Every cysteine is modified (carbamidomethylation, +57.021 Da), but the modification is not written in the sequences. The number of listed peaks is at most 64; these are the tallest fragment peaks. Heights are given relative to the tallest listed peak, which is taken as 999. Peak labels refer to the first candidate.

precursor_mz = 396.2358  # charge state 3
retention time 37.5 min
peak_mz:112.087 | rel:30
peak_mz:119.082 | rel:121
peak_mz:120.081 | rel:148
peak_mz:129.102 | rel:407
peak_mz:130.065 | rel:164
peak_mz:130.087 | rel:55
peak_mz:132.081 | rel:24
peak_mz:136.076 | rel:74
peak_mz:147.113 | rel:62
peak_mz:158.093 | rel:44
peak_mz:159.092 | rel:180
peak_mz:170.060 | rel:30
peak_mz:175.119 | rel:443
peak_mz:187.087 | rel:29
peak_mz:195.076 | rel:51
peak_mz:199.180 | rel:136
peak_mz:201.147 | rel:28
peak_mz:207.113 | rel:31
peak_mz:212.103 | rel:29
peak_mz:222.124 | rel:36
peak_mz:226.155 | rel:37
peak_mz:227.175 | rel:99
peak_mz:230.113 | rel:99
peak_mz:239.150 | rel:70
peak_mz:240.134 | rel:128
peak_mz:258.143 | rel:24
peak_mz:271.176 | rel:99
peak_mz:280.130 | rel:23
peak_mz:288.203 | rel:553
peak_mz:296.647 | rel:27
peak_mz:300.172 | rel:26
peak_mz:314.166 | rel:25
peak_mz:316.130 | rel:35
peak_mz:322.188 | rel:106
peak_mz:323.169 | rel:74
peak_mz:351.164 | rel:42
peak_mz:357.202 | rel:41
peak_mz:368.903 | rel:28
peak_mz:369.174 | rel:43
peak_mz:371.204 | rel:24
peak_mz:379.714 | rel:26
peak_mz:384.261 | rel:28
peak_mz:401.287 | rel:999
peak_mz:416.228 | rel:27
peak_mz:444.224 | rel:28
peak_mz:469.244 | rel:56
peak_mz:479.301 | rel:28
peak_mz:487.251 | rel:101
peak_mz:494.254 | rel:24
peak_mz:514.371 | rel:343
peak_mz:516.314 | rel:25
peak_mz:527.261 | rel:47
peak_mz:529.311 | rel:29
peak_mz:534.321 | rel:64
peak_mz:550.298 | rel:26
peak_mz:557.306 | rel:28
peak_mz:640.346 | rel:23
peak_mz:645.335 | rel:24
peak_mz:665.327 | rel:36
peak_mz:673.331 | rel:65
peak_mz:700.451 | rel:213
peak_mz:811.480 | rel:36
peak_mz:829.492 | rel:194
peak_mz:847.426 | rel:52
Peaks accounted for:
imm. R-NH3	112.09
y1-NH3	158.09
imm. W	159.09
y1	175.12
LI-CO internal	199.18
y3 2+	201.15
b2-H2O	212.10
LI internal	227.18
b2	230.11
KE-H2O internal	240.13
KE internal	258.14
y2-NH3	271.18
y2	288.20
WL internal	300.17
EW internal	316.13
y3-NH3	384.26
y3	401.29
KEW internal	444.22
b4-H2O	469.24
y7 2+	479.30
b4	487.25
y4	514.37
y8-H2O 2+	534.32
KEWL internal	557.31
a5	645.34
b5	673.33
y5	700.45
y6-H2O	811.48
y6	829.49
Candidate: TQKEWLIIR
Posterior probability: 0.99
Chemical formula: C55H91N15O14
Calculated monoisotopic mass: 1185.6870 Da
Error: -1.2 ppm
Matched intensity: 67%
Precursor neutral mass: 1185.686 Da
Order not shown by the fragments: T1-Q2

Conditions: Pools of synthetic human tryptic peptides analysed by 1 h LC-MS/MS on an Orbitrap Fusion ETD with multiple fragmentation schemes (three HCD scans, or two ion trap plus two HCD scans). Sample conditions: run type: standard. Fragmentation technique: HCD. Origin: chemical peptide synthesis.